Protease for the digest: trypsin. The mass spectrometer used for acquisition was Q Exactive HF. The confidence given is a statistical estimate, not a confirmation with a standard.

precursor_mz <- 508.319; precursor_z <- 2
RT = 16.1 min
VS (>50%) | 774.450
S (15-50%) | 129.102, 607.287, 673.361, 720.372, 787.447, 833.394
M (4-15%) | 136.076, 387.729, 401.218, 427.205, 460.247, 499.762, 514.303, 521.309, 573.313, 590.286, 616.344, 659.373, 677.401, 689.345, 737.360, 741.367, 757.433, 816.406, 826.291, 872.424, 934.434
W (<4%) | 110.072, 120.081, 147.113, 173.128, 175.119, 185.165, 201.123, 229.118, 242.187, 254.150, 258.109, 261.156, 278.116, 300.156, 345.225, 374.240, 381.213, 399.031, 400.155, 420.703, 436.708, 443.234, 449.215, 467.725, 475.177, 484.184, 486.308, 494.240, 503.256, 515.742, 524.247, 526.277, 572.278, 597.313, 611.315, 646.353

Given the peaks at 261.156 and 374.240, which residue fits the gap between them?
The residue mass of leucine or isoleucine (L/I) is 113.084, which matches the gap of 113.084.

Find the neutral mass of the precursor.
Multiplying (m/z − 1.00728) by 2 gives a neutral mass of 1014.623 Da.

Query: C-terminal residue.
Lysine, symbol K.

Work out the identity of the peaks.
120.081 is Imm-F, 129.102 is y1-H2O, 147.113 is y1, 242.187 is b2, 254.150 is int(PGV), 261.156 is y2, 374.240 is y3, 387.729 is y7++, 401.218 is int(PGVF), 514.303 is int(PGVFL), 521.309 is y4, 677.401 is y6, 774.450 is y7

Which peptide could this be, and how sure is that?
LKPGVFLNK
Certainty: 0.99
Close rivals: nothing close
Another precursor seems to contribute: EPSLYTGSYVHDR [z=3] - 175.119 is y1, 427.205 is y3, 526.277 is y4, 590.286 is b5, 833.394 is y7, 934.434 is y8